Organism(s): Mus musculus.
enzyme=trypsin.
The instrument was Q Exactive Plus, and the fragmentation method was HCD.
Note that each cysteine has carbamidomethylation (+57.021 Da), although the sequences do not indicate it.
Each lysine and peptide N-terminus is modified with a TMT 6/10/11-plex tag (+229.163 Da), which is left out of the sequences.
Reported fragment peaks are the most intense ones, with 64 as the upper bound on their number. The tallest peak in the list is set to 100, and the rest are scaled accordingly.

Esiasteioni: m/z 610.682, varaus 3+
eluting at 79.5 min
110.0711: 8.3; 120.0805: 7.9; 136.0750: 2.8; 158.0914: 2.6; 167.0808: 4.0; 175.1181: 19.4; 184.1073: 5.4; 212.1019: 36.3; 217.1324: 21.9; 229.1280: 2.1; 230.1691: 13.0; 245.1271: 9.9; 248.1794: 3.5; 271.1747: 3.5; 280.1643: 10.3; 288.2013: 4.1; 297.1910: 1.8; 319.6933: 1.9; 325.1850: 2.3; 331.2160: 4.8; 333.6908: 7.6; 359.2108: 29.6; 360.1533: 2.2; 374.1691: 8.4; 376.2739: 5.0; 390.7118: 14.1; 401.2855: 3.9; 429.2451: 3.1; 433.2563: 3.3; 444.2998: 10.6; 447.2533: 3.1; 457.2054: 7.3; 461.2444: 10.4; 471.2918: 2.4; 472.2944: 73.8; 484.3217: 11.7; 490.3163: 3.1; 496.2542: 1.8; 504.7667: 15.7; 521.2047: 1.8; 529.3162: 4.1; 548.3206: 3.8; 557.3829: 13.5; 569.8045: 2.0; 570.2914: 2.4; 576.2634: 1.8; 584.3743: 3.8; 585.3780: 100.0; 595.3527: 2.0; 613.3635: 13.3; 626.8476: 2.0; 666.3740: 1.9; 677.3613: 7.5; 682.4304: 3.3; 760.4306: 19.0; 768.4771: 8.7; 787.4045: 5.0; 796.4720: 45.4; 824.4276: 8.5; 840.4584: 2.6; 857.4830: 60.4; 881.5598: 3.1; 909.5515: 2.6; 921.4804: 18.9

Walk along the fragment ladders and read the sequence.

The precursor, m/z 610.682 with charge state 3+, has neutral mass 1829.024 Da.

y ladder as read from the C-terminus, with water plus a proton (19.018) as the base:
y1 175.1181: +156.1003 = R
y2 288.2013: +113.0832 = L/I
y3 401.2855: +113.0842 = L/I
y4 548.3206: +147.0351 = M(+15.99)
y5 677.3613: +129.0407 = a mass that would fit E
y6 824.4276: +147.0663 = F
y7 921.4804: +97.0528 = P
The whole peptide (MH+) lies 908.55 above the last y ion, matching a gap, not read here

Starting from a proton (1.007), the b series reads from the N-terminus:
b1 359.2108: +358.2035 = E with the terminal +229.16
b2 472.2944: +113.0836 = L/I
b3 585.3780: +113.0836 = L/I
b4 682.4304: +97.0524 = P
b5 796.4720: +114.0416 = N
b6 909.5515: +113.0795 = L/I

Reading, N- to C-terminus: ELLPNLPF[129.0407 Da]M(+15.99)LLR (unresolved stretches are given as masses). Each L may be isoleucine.

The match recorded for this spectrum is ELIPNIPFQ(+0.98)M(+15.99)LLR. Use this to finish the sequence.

Q(+0.98) accounts for the 129.0407 gap (calc. 129.043).
The whole peptide comes to 1829.032 Da, against 1829.024 measured.

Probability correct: 99%
Assignments:
mz,ion
175.1181,y1+
288.2013,y2+
401.2855,y3+
548.3206,y4+
677.3613,y5+
824.4276,y6+
921.4804,y7+
461.2444,y7++
359.2108,b1+
472.2944,b2+
585.3780,b3+
682.4304,b4+
796.4720,b5+
909.5515,b6+
158.0914,y1-NH3+
271.1747,y2-NH3+
484.3217,y4-CH4SO+
613.3635,y5-CH4SO+
760.4306,y6-CH4SO+
857.4830,y7-CH4SO+
429.2451,y7-CH4SO++
331.2160,a1+
444.2998,a2+
557.3829,a3+
768.4771,a5+
881.5598,a6+
184.1073,int PN-CO
212.1019,int PN
217.1324,int PF-CO
245.1271,int PF
325.1850,int IPN
374.1691,int PFQ(+0.98)
521.2047,int PFQ(+0.98)M(+15.99)
120.0805,immonium F
230.1691,cleaved tag